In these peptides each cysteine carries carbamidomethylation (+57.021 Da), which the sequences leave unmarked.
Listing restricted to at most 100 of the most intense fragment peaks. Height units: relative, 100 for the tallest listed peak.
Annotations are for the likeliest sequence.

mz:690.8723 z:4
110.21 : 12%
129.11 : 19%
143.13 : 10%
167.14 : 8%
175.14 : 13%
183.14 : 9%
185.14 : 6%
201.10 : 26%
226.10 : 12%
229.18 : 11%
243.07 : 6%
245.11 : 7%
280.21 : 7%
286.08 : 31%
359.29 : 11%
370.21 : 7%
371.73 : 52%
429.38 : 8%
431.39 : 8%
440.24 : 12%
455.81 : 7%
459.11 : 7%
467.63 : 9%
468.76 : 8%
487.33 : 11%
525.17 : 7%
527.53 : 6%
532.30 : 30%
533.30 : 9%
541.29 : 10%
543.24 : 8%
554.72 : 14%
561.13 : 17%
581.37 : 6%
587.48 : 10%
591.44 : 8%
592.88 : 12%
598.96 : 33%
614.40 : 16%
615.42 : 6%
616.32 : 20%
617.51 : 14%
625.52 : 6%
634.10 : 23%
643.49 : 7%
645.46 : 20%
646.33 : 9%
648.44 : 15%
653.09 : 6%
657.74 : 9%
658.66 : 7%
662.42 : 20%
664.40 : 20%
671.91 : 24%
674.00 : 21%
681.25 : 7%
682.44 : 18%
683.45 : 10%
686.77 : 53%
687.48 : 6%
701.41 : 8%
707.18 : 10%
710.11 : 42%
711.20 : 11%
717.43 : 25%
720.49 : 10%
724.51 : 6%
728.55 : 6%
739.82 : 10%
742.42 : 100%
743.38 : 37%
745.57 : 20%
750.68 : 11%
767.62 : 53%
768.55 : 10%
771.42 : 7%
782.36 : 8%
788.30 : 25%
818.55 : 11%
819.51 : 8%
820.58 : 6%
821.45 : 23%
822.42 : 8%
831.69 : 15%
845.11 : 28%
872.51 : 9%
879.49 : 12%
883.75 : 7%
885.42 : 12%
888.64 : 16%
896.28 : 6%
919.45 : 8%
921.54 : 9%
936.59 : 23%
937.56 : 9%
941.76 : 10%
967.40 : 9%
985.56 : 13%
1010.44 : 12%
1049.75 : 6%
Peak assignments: 175.14: y1 +R, 532.30: y6, 645.46: y7 +L, 742.42: y8 +P, 371.73: y8++, 879.49: y9 +H, 936.59: y10 +G, 653.09: y14++, 710.11: y16++ +GG, 767.62: y17++ +D, 831.69: y18++ +K, 888.64: y19++ +N, 229.18: b2 +DL, 286.08: b3 +G, 527.53: b5 +LK, 771.42: b7 +DE, 872.51: b8 +T, 985.56: b9 +I, 671.91: b12++ +NKD, 941.76: b19++, 1010.44: b20++ +H, 724.51: y8-H2O, 919.45: y10-NH3, 201.10: a2, 614.40: b11++ or a6, 686.77: precursor-H2O++++, 110.21: imm H, 533.30: y6 M+1, 646.33: y7 M+1, 743.38: y8 M+1, 937.56: y10 M+1
Putative IDs: {"DLGLKDETINKDGGAIAIGHPLGATGAR": "high"}
Mods: none
Chemical formula: C118H198N36O40
Calculated mass: 2759.4566 Da
Mass error: +1.3 ppm
Matched intensity: 46%
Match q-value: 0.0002
Neutral mass: 2759.460 Da
Order not shown by the fragments: D1-L2, L4-K5, D6-E7, A15-I18, G23-A27

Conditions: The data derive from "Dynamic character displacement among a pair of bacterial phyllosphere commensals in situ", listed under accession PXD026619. Species in the dataset: Rhizobium sp. Leaf68 and Sphingomonas sp. Leaf257. The digestion used trypsin. The mass spectrometer used was Orbitrap Fusion, with HCD as the fragmentation method. Fragment masses are of low resolution, good to about 0.5 m/z.